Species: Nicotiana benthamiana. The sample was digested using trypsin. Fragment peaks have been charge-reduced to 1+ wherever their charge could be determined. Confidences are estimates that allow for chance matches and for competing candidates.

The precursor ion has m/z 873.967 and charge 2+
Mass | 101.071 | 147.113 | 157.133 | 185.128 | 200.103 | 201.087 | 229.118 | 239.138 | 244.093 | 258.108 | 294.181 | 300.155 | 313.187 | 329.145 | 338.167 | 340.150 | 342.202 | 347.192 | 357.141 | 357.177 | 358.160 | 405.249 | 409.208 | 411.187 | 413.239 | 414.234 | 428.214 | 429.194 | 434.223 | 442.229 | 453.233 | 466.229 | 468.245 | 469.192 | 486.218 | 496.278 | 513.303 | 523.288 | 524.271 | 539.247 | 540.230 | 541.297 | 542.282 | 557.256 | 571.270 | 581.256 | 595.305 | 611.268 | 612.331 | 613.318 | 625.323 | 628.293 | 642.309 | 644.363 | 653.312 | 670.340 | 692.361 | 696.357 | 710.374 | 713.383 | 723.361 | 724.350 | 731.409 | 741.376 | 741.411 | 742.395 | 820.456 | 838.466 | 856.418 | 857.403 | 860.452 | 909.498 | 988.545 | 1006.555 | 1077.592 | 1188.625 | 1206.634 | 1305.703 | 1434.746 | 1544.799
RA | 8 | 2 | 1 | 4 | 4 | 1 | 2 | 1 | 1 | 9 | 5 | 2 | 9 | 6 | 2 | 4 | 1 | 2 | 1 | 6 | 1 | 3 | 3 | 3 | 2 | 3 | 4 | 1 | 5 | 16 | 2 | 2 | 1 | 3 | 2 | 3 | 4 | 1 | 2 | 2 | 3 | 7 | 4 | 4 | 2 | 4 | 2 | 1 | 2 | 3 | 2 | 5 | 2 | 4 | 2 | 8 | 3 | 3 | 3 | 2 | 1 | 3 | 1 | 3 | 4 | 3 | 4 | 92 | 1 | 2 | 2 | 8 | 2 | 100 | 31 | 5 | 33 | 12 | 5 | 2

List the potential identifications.
LAQEVEAPAPPPISAEK
Assignment confidence: 0.99
Competing matches: none found

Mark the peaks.
101.071: Q immonium
147.113: y1+
157.133: a2+
185.128: b2+
200.103: AQ internal
201.087: EA internal
229.118: EV internal
258.108: QE internal
300.155: VEA internal
313.187: b3+
329.145: AQE internal
340.150: EVE-H2O internal
347.192: y3+
357.177: QEV internal
358.160: EVE internal
405.249: PPPI internal
414.234: a4+
428.214: AQEV internal
429.194: EVEA internal
434.223: y4+
442.229: b4+
486.218: QEVE internal
513.303: a5+
523.288: b5-H2O+
524.271: b5-NH3+
541.297: b5+
595.305: y12-NH3++
644.363: y6+
653.312: b6-NH3+
670.340: b6+
713.383: a7+
723.361: b7-H2O+
724.350: b7-NH3+
741.376: b7+
741.411: y7+
820.456: y8-H2O+
838.466: y8+
909.498: y9+
988.545: y10-H2O+
1006.555: y10+
1077.592: y11+
1188.625: y12-H2O+
1206.634: y12+
1305.703: y13+
1434.746: y14+
1544.799: y15-H2O+

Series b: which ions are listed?
b2, b3, b4, b5, b6 and b7.

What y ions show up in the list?
y1, y3, y4, y6, y7, y8, y9, y10, y11, y12, y13 and y14.